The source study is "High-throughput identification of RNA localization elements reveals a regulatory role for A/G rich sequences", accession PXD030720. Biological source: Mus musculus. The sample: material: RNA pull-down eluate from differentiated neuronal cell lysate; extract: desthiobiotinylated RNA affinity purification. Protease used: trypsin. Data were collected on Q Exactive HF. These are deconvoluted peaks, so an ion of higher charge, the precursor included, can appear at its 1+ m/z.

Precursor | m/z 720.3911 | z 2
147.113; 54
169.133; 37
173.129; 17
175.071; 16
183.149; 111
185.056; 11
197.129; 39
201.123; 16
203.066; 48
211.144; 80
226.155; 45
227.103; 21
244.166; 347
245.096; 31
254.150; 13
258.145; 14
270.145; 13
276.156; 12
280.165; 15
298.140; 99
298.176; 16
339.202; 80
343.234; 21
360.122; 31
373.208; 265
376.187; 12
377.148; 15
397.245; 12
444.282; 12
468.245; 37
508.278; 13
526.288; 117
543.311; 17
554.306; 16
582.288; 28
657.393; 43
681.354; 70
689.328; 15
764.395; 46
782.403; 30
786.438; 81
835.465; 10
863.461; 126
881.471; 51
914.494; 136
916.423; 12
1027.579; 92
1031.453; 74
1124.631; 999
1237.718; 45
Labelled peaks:
| m/z | ion |
|---|---|
| 147.113 | y_1 +K |
| 244.166 | y_2 +P |
| 343.234 | y_3 +V |
| 444.282 | y_4 +T |
| 657.393 | y_6 +NV |
| 786.438 | y_7 +E |
| 914.494 | y_8 +Q |
| 1027.579 | y_9 +L |
| 1124.631 | y_10 +P |
| 1237.718 | y_11 +L |
| 203.066 | b_2 +DS |
| 526.288 | b_5 +LPL |
| 226.155 | y_2-H2O |
| 554.306 | y_10-NH3++ |
| 185.056 | b_2-H2O |
| 298.140 | b_3-H2O |
| 508.278 | b_5-H2O |
| 175.071 | a_2 |
| 169.133 | int(VP-CO) |
| 173.129 | int(SL-CO) |
| 183.149 | int(LP-CO) |
| 197.129 | int(VP) |
| 201.123 | int(SL) |
| 211.144 | int(LP) |
| 280.165 | int(SLP-H2O) |
| 298.176 | int(SLP) |
| 339.202 | int(PLQ) |
| 397.245 | int(VTVP) |
| 468.245 | int(PLQE) |
| 582.288 | int(PLQEN) |
| 681.354 | int(PLQENV) |
Best match: DSLPLQENVTVPK
Certainty: very high
Mods: none
Chemical formula: C63H106N16O22
Theoretical neutral mass: 1438.7668 Da
Precursor error: +0.6 ppm
Cleavages seen: 10 of 12
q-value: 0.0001
From protein: Kinesin-like protein KIF2C (Kif2c, Q922S8)
Residues: 75-87
Observed mass: 1438.768 Da
Residues whose order the peaks leave open: D1-S2, N8-V9